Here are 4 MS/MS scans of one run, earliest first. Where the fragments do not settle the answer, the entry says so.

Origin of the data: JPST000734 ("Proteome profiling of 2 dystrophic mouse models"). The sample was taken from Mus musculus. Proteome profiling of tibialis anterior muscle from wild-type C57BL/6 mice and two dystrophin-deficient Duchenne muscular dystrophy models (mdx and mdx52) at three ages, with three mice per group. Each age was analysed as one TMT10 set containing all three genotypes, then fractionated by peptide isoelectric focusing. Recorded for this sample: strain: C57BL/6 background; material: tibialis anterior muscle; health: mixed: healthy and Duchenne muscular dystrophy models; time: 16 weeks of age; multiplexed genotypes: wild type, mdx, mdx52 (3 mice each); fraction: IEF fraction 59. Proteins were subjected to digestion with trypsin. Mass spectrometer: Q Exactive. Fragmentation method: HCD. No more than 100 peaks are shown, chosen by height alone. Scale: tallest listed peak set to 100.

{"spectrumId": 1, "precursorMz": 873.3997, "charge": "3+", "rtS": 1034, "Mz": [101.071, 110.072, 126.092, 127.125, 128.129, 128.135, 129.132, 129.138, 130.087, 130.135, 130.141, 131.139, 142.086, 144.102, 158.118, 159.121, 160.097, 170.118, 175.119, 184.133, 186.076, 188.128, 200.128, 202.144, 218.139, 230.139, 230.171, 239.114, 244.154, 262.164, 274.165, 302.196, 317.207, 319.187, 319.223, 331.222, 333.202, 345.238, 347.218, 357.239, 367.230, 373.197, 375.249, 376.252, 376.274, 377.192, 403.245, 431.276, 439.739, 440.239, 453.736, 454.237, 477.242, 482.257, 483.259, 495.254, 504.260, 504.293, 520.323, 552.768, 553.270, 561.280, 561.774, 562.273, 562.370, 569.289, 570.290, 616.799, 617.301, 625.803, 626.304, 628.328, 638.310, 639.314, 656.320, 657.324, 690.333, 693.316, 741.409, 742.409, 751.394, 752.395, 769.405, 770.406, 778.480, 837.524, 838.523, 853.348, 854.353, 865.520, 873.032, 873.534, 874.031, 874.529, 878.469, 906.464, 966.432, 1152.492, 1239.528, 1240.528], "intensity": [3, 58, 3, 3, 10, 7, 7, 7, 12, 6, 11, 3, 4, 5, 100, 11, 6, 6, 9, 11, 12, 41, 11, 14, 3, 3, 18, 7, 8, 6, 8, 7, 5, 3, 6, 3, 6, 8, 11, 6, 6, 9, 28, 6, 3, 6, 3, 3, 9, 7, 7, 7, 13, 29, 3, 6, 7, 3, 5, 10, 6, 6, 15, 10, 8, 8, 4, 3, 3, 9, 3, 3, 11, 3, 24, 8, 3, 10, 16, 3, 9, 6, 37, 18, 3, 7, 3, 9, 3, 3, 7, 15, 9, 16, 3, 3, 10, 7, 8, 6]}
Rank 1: (tmt)-HDSSLHTDQQSGELC(cam)SESSQR picked at isotope +1
Match confidence: high, 99%
Molecular formula: C100[13C]4H166N33[15N]O43S
Calculated monoisotopic mass: 2616.1673 Da
Explained intensity: 50%
Source protein: A-kinase anchor protein 9 (Akap9, Q70FJ1)
Protein positions: 45-65
Peak annotations: 101.07 [immonium Q]; 110.07 [immonium H]; 127.13 [reporter]; 128.13 [reporter]; 128.14 [reporter]; 129.13 [reporter]; 129.14 [reporter]; 130.14 [reporter]; 130.14 [reporter]; 131.14 [reporter]; 175.12 [y1+]; 230.17 [cleaved tag]; 367.23 [b1+]; 453.74 [b6++]; 454.24 [b6++ iso1]; 477.24 [y4+]; 482.26 [b2+]; 483.26 [b2+ iso1]; 495.25 [b7-H2O++]; 504.26 [b7++]; 552.77 [b8-H2O++]; 553.27 [b8-H2O++ iso1]; 561.77 [b8++]; 562.27 [b8++ iso1]; 569.29 [b3+]; 570.29 [b3+ iso1]; 616.80 [b9-H2O++]; 617.30 [b9-H2O++ iso1]; 625.80 [b9++]; 626.30 [b9++ iso1]; 628.33 [a4+]; 638.31 [b4-H2O+]; 639.31 [b4-H2O+ iso1]; 656.32 [b4+]; 657.32 [b4+ iso1]; 693.32 [y6+]; 741.41 [a5+]; 742.41 [a5+ iso1]; 751.39 [b5-H2O+]; 752.40 [b5-H2O+ iso1]; 769.41 [b5+]; 770.41 [b5+ iso1]; 853.35 [y7+]; 854.35 [y7+ iso1]; 878.47 [a6+]; 906.46 [b6+]; 966.43 [y8+]; 1152.49 [y10+]; 1239.53 [y11+]; 1240.53 [y11+ iso1]

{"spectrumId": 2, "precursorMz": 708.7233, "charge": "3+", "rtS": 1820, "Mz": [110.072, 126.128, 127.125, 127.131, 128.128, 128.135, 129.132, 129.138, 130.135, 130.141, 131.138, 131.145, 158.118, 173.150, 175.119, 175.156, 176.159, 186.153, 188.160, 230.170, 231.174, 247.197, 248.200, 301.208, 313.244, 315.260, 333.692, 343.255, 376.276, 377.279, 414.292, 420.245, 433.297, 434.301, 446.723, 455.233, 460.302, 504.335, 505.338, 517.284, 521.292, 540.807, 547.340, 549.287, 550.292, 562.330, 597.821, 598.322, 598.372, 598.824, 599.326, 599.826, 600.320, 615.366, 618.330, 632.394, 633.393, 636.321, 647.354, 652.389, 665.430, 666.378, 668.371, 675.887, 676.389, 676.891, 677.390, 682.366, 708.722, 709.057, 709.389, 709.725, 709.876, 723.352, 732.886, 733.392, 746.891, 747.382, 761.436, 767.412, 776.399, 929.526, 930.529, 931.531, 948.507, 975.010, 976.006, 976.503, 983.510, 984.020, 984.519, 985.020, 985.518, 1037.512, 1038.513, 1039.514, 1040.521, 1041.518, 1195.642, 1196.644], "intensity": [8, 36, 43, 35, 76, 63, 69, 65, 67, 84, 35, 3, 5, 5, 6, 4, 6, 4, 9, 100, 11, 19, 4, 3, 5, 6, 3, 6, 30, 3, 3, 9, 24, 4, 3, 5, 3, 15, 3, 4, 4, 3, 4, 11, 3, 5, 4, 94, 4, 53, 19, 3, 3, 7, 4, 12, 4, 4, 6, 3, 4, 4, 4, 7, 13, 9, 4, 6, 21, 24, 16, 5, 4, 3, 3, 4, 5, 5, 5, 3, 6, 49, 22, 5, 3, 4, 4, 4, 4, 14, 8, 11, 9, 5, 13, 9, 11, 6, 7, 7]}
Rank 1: (tmt)-W(kyn)ESSK(tmt)DPAEQAGK(tmt)
Match confidence: fairly high, 90%
Molecular formula: C84[13C]12H153N20[15N]3O30
Calculated monoisotopic mass: 2123.1467 Da
Precursor error: +0.6 ppm
Explained intensity: 79%
Source protein: Eukaryotic translation initiation factor 4 gamma 3 (Eif4g3, Q80XI3)
Protein positions: 1543-1555
Peak annotations: 126.13 [reporter]; 127.13 [reporter]; 127.13 [reporter]; 128.13 [reporter]; 128.14 [reporter]; 129.13 [reporter]; 129.14 [reporter]; 130.14 [reporter]; 130.14 [reporter]; 131.14 [reporter]; 131.15 [reporter]; 230.17 [cleaved tag]; 231.17 [cleaved tag iso1]; 376.28 [y1+]; 377.28 [y1+ iso1]; 420.25 [b1+]; 433.30 [y2+]; 434.30 [y2+ iso1]; 504.34 [y3+]; 505.34 [y3+ iso1]; 521.29 [a2+]; 540.81 [b5++]; 549.29 [b2+]; 550.29 [b2+ iso1]; 598.32 [b6++]; 598.82 [b6++ iso1]; 599.33 [b6++ iso2]; 599.83 [b6++ iso3]; 615.37 [y4-NH3+]; 632.39 [y4+]; 633.39 [y4+ iso1]; 636.32 [b3+]; 647.35 [internal-SSK(tmt)D]; 682.37 [b8++]; 708.72 [precursor+++]; 709.06 [precursor+++ iso1]; 709.39 [precursor+++ iso2]; 709.73 [precursor+++ iso3]; 723.35 [b4+]; 746.89 [b9++]; 761.44 [y5+]; 929.53 [y7+]; 930.53 [y7+ iso1]; 931.53 [y7+ iso2]; 1195.64 [b6+]; 1196.64 [b6+ iso1]

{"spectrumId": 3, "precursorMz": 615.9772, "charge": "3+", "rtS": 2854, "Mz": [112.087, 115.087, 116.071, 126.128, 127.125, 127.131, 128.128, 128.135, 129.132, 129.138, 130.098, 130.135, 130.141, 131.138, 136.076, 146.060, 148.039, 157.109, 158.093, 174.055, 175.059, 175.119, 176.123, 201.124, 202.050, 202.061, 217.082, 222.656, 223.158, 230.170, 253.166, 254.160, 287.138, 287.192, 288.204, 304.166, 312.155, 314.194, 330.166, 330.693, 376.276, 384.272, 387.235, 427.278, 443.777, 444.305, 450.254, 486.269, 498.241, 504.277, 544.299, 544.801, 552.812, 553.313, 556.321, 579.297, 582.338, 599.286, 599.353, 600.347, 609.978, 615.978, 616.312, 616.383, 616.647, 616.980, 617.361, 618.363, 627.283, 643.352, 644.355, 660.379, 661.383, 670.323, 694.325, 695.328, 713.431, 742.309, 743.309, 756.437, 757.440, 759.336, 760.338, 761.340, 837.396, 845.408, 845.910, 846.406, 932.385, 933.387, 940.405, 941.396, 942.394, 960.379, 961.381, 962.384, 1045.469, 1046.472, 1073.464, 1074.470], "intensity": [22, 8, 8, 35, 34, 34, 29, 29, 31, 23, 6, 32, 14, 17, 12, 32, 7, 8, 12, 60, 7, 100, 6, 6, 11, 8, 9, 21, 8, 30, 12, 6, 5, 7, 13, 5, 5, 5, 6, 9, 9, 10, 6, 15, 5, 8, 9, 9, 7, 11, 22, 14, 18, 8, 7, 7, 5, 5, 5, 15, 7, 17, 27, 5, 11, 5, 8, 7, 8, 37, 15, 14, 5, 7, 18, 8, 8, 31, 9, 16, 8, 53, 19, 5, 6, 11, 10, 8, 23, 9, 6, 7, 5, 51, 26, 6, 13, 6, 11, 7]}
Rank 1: no reliable match

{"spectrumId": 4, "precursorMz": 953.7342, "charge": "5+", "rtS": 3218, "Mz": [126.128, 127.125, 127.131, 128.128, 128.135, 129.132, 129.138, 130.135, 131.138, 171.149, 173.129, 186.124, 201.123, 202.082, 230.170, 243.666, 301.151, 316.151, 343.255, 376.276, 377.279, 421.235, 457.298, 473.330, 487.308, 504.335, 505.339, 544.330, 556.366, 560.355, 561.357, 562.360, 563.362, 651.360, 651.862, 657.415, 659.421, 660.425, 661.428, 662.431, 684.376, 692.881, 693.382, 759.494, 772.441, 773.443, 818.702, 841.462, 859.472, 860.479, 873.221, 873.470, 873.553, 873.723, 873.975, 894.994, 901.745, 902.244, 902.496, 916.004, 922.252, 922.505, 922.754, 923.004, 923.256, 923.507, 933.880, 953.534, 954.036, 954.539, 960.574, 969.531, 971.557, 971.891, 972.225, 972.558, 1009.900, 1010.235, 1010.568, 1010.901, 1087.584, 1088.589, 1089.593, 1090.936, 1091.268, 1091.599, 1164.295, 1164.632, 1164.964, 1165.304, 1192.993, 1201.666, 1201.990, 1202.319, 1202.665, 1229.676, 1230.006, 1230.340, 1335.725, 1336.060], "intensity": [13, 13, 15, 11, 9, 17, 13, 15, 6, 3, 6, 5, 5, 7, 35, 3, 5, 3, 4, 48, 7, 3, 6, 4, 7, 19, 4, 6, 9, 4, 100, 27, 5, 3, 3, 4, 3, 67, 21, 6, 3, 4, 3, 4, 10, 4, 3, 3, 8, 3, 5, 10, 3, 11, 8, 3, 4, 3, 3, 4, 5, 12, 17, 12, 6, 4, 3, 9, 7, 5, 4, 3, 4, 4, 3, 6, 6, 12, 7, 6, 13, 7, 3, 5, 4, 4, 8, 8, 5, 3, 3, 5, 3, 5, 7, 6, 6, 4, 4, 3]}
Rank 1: (tmt)-INVTDSLDLTTLSIK(tmt)ETHK(tmt)DDGGQYGITVSNVVGQK(tmt) picked at isotope +2
Match confidence: high, 98%
Molecular formula: C197[13C]16H353N49[15N]4O68
Calculated monoisotopic mass: 4761.6212 Da
Explained intensity: 72%
Peak annotations: 126.13 [reporter]; 127.13 [reporter]; 127.13 [reporter]; 128.13 [reporter]; 128.14 [reporter]; 129.13 [reporter]; 129.14 [reporter]; 130.14 [reporter]; 131.14 [reporter]; 173.13 [internal-VT-CO]; 201.12 [internal-VT]; 202.08 [internal-SN]; 230.17 [cleaved tag]; 301.15 [internal-VSN]; 316.15 [internal-VTD]; 343.26 [b1+]; 376.28 [y1+]; 377.28 [y1+ iso1]; 457.30 [b2+]; 487.31 [y2-NH3+]; 504.34 [y2+]; 505.34 [y2+ iso1]; 544.33 [y3-NH3+]; 556.37 [b3+]; 561.36 [y3+]; 562.36 [y3+ iso1]; 563.36 [y3+ iso2]; 657.42 [b4+]; 660.43 [y4+]; 661.43 [y4+ iso1]; 662.43 [y4+ iso2]; 759.49 [y5+]; 772.44 [b5+]; 773.44 [b5+ iso1]; 841.46 [b6-H2O+]; 859.47 [b6+]; 860.48 [b6+ iso1]; 960.57 [y7+]; 971.56 [b20+++]; 971.89 [b20+++ iso1]; 972.23 [b20+++ iso2]; 972.56 [b20+++ iso3]; 1009.90 [b21+++]; 1010.24 [b21+++ iso1]; 1010.57 [b21+++ iso2]; 1010.90 [b21+++ iso3]; 1087.58 [b8+]; 1088.59 [b8+ iso1]; 1089.59 [b8+ iso2]; 1201.67 [b27+++]; 1201.99 [b27+++ iso1]; 1202.32 [b27+++ iso2]